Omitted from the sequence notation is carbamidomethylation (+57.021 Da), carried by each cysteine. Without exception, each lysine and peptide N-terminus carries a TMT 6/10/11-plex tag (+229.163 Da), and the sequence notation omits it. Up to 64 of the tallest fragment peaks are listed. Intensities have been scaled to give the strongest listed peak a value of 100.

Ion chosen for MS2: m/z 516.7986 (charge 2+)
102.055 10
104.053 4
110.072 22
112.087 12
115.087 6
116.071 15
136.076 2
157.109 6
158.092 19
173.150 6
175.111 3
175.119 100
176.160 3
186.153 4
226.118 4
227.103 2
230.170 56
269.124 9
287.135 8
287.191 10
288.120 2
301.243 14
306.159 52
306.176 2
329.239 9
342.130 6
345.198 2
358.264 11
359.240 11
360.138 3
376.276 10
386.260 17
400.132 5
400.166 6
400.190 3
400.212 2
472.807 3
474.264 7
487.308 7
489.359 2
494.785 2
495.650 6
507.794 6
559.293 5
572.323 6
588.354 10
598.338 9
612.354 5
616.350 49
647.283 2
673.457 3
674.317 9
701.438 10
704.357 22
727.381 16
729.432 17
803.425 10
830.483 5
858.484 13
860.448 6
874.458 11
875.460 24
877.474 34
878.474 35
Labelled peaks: 175.119 -> y1+; 704.357 -> y6+; 329.239 -> b1+; 386.260 -> b2+; 616.350 -> b4+; 729.432 -> b5+; 858.484 -> b6+; 157.109 -> y1-H2O+; 158.092 -> y1-NH3+; 287.135 -> y2-NH3+; 598.338 -> b4-H2O+; 301.243 -> a1+; 358.264 -> a2+; 487.308 -> a3+; 588.354 -> a4+; 701.438 -> a5+; 830.483 -> a6+; 507.794 -> precursor-H2O++; 288.120 -> int(GET); 102.055 -> imm. E; 112.087 -> imm. R-NH3; 230.170 -> tag ion
Rank 1: VGETLER
Estimated confidence: 0.85
Other possibilities: other 0.15
Mods: only the fixed ones; Precursor mass error: +1.2 ppm; Explained intensity: 52%; Cleavages seen: 5 of 6; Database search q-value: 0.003; Source protein: NIMA-related kinase 3 (Nek3, D3ZTD6); Protein positions: 514-520; Species: Rattus norvegicus; Order not shown by the fragments: E3-T4

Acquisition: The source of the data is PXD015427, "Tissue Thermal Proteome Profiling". Species sampled: Rattus norvegicus. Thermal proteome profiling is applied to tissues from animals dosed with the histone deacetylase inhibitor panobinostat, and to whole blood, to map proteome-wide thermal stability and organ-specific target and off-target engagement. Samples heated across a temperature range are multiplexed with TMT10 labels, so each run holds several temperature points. Cleaved with trypsin. MS/MS on Q Exactive, fragmentation by HCD.